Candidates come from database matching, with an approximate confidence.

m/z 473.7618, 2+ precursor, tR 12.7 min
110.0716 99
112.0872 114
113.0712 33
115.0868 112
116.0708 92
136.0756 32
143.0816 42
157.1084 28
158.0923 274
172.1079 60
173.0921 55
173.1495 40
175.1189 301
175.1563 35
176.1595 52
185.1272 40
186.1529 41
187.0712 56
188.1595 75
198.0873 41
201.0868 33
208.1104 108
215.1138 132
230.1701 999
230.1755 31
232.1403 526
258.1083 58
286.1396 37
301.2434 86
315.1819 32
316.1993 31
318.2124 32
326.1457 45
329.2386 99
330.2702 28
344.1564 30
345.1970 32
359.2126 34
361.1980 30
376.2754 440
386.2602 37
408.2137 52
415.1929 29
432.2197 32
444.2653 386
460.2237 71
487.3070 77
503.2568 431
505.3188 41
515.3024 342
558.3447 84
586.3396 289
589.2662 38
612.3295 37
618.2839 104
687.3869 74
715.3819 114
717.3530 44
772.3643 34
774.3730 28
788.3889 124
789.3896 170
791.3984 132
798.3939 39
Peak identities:
| m/z | ion |
|---|---|
| 112.0872 | Imm-R-NH3 |
| 115.0868 | internal AA-CO |
| 143.0816 | internal AA |
| 157.1084 | y1-H2O |
| 158.0923 | y1-NH3 |
| 173.0921 | internal AE-CO |
| 175.1189 | y1 |
| 187.0712 | internal DA |
| 201.0868 | internal AE |
| 215.1138 | y2-NH3 |
| 230.1701 | whole tag |
| 232.1403 | y2 |
| 258.1083 | internal DAA |
| 301.2434 | a1 |
| 329.2386 | b1 |
| 344.1564 | y3-NH3 |
| 415.1929 | y4-NH3 |
| 432.2197 | y4 |
| 444.2653 | b2 |
| 487.3070 | a3 |
| 503.2568 | y5 |
| 515.3024 | b3 |
| 558.3447 | a4 |
| 586.3396 | b4 |
| 618.2839 | y6 |
| 687.3869 | a5 |
| 715.3819 | b5 |
Best hit: [+229.1629]-VDAAEGR, 0.99
Modified residues: a TMT 6/10/11-plex tag on the N-terminus
Elemental formula: C36[13C]4H68N11[15N]O14
Calculated monoisotopic mass: 945.5082 Da
Error: +0.8 ppm
Bonds covered: 6 of 6
Order not shown by the fragments: none

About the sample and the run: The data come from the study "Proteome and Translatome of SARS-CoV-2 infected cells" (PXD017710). This one is from Homo sapiens. Conditions of this sample: run type: fraction series; material: cells; fraction: 1. The proteins underwent trypsin digestion. Spectra were acquired by HCD fragmentation; the instrument was Q Exactive HF.